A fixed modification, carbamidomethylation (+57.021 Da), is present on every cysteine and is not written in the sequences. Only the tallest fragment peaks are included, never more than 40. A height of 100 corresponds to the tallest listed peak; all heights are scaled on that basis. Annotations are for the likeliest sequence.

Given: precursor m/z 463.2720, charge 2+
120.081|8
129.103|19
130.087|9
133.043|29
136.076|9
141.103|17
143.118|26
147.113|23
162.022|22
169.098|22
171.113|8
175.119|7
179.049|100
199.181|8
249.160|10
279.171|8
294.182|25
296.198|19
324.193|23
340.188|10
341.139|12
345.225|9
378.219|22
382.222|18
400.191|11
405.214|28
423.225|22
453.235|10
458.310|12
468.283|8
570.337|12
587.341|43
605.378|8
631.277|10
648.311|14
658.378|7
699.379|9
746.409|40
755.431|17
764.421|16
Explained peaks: 587.341 (y5), 658.378 (y6 +A), 755.431 (y7 +P), 378.219 (y7(2+)), 171.113 (b2 +GL), 143.118 (a2)
Suggested sequence: GLPAPIEKT, moderate, 65%

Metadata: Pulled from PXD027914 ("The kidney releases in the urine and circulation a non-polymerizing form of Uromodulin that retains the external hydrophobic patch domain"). The sample is from Homo sapiens. Sample details: method: Orbitrap Fusion Lumos, trypsin digest, EThcD. Enzyme used for proteolysis: trypsin. These are HCD spectra.